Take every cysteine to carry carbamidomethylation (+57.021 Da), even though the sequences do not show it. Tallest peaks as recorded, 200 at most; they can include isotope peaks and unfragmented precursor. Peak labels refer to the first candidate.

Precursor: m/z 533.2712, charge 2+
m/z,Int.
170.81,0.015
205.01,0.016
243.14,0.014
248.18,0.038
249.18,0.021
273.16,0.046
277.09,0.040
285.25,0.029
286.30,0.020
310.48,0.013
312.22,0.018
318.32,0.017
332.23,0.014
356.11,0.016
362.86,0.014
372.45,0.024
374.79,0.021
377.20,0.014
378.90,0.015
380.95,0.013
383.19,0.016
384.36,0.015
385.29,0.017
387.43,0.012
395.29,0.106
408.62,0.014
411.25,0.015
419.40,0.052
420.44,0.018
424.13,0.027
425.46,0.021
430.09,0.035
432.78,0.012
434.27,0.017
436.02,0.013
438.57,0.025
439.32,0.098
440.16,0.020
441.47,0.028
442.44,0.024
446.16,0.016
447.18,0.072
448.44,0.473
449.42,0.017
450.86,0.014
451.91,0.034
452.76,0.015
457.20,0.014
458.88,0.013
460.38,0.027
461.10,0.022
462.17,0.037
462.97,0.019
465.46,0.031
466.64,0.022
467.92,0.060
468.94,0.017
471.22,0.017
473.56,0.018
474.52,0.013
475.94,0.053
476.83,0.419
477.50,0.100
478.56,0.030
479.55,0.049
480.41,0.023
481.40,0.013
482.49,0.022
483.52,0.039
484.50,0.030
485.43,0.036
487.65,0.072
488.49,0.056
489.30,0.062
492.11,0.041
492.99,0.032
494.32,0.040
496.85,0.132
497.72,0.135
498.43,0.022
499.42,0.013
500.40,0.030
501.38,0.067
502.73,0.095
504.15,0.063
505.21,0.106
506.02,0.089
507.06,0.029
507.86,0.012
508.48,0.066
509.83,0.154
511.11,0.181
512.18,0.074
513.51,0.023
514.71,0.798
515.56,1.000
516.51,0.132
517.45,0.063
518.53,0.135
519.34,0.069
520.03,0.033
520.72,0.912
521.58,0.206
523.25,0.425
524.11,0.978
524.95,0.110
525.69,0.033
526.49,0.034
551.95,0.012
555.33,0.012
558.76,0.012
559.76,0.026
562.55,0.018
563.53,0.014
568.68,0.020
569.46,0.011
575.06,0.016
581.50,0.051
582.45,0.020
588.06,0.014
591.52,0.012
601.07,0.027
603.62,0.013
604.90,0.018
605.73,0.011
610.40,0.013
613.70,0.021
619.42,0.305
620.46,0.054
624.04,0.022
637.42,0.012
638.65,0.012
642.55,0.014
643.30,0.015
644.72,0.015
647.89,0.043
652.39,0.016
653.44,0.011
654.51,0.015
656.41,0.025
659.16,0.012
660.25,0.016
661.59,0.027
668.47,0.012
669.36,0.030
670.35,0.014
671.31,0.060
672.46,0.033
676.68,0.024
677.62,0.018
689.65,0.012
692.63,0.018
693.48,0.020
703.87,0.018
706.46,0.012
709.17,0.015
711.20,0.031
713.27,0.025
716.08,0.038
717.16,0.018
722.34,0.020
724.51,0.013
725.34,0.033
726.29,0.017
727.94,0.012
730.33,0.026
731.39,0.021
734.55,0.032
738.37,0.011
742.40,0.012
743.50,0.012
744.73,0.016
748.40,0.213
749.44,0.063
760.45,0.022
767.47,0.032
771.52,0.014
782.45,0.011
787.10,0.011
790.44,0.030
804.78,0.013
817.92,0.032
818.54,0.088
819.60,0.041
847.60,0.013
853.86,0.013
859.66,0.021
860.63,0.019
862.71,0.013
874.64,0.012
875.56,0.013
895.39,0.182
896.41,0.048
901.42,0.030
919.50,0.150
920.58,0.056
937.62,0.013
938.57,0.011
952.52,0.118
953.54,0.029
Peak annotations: 248.18 y2, 395.29 y3, 619.42 y5, 748.40 y6, 895.39 y7, 448.44 y7(2+), 952.52 y8, 476.83 y8(2+), 671.31 b6, 818.54 b7, 919.50 b8, 439.32 y7-H2O(2+), 524.11 p-H2O(2+), 620.46 y5 iso1, 672.46 b6 iso1, 749.44 y6 iso1, 819.60 b7 iso1, 896.41 y7 iso1, 920.58 b8 iso1, 953.54 y8 iso1
Possible identities:
- LGFESHFTK, probability 99%
Modified residues: none
Formula: C50H72N12O14
Theoretical neutral mass: 1064.5291 Da
Precursor error: -1.2 ppm
Bonds covered: 7 of 8
Species: Saccharomyces cerevisiae
Residues whose order the peaks leave open: S5-H6

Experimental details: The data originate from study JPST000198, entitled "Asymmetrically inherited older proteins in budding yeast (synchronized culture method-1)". The sample analysed here came from Saccharomyces cerevisiae. Recorded for this sample: material: mother cells; treatment: alpha-factor synchronization; time: one cell cycle after G1 release; fraction: fraction 16. Enzymatic digestion was performed using trypsin. Acquisition was done on LTQ Orbitrap. The fragment scans are low resolution (about ±0.5 m/z).